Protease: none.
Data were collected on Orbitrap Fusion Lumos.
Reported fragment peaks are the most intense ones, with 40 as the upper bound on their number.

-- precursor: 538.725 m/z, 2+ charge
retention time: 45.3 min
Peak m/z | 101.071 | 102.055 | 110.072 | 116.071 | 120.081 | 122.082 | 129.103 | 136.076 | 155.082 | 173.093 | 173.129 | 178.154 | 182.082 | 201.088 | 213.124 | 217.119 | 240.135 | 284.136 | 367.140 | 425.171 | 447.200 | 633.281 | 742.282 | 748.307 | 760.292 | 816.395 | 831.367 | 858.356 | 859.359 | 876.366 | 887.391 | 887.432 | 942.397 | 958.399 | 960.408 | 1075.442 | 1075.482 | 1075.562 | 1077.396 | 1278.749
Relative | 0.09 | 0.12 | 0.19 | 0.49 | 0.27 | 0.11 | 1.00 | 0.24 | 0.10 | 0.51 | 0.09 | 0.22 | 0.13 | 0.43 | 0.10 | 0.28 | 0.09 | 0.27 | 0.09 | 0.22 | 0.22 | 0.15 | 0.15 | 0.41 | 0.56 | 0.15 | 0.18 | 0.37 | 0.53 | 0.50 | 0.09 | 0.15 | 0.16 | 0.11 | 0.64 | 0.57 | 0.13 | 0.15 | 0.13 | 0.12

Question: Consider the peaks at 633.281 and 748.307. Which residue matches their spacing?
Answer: For a gap of 115.026, the match is aspartate (D), with residue mass 115.027.

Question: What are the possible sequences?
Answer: AEQDWYHGA, almost certain, 99%

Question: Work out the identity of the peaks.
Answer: [(284.136, "y3"), (447.200, "y4"), (633.281, "y5"), (748.307, "y6"), (876.366, "y7"), (201.088, "b2"), (858.356, "y7-H2O"), (173.093, "a2"), (101.071, "imm. Q"), (102.055, "imm. E"), (110.072, "imm. H"), (136.076, "imm. Y")]

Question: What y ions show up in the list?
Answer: y3, y4, y5, y6 and y7.

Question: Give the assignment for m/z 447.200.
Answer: The ion at m/z 447.200 is y4, corresponding to the last 4 residues (YHGA), charge 1+.

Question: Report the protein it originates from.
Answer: Tyrosine-protein kinase Fer (FER, P16591), residues 456 to 464.

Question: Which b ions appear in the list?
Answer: b2.